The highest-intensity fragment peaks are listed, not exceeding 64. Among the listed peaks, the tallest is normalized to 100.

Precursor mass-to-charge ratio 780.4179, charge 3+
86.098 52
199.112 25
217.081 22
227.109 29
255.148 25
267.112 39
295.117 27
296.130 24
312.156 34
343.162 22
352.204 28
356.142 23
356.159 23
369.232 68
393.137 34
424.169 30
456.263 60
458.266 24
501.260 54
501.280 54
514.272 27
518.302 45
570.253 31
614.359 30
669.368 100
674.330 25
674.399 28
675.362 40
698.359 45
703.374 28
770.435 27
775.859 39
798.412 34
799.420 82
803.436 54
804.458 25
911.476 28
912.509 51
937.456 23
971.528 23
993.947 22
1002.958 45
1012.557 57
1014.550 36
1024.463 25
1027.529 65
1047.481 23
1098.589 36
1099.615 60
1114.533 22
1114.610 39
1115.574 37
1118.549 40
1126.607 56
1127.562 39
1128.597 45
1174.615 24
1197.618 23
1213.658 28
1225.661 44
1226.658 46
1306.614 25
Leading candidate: DTLTSRPAQGVVTTLENVSPPR isolated at M+1 [0.85]; alternatively something unlisted [0.15]
Modifications: none
Monoisotopic mass: 2337.2288 Da
Matched intensity: 34%
Bonds covered: 9 of 21
Precursor neutral mass: 2338.232 Da (M+1 peak)
Order taken from the database: D1-T2, L3-G10, T14-L15, N17-V18, P20-R22
Ions assigned: 86.10 is imm. L/I, 217.08 is b2, 255.15 is y2-NH3, 312.16 is b3-H2O, 352.20 is y3-NH3, 369.23 is y3, 456.26 is y4, 514.27 is b10(2+), 669.37 is y6, 798.41 is y7, 799.42 is y7 M+1, 1012.56 is y9, 1027.53 is b10, 1126.61 is b11, 1225.66 is b12, 1226.66 is b12 M+1

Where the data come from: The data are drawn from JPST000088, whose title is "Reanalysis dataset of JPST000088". The sample is from Homo sapiens. Peptides were produced with trypsin as the protease. Acquired on TripleTOF 5600.